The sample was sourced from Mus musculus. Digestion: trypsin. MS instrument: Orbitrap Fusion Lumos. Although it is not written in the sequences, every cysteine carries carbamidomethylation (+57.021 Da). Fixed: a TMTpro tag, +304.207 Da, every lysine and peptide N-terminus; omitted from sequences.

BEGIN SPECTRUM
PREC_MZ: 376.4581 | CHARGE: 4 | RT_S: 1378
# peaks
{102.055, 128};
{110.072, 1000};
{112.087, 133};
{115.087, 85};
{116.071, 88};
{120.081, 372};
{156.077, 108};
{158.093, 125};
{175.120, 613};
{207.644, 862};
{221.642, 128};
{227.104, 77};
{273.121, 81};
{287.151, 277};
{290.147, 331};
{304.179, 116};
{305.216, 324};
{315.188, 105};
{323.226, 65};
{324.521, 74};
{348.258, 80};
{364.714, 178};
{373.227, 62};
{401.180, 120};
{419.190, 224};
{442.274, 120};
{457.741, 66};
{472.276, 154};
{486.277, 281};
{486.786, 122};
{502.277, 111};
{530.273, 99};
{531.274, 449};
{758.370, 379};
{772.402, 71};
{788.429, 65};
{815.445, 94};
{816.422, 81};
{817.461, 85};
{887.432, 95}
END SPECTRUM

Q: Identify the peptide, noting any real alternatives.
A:
1) HFRPELEDR (prob. 0.99)

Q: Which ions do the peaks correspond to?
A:
* 110.072 = Imm-H
* 175.120 = y1
* 531.274 = y8^2+
* 758.370 = y6
* 120.081 = Imm-F
* 290.147 = y2
* 305.216 = whole tag
* 486.277 = b5^2+
* 419.190 = y3
* 364.714 = b3-17^2+
* 112.087 = Imm-R-17
* 102.055 = Imm-E
* 221.642 = b1^2+
* 158.093 = y1-17
* 442.274 = b1
* 401.180 = y3-18
* 304.179 = int FR
* 530.273 = int FRPE
* 273.121 = y2-17
* 227.104 = int PE
* 324.521 = b5^3+
* 457.741 = y7^2+
* 373.227 = b3^2+

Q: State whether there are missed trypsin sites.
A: None were missed.

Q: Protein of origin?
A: NADH dehydrogenase [ubiquinone] flavoprotein 1, mitochondrial (Ndufv1, Q91YT0), residues 441 to 449.

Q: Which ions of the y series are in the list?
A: y1, y2, y3, y6, y7 and y8.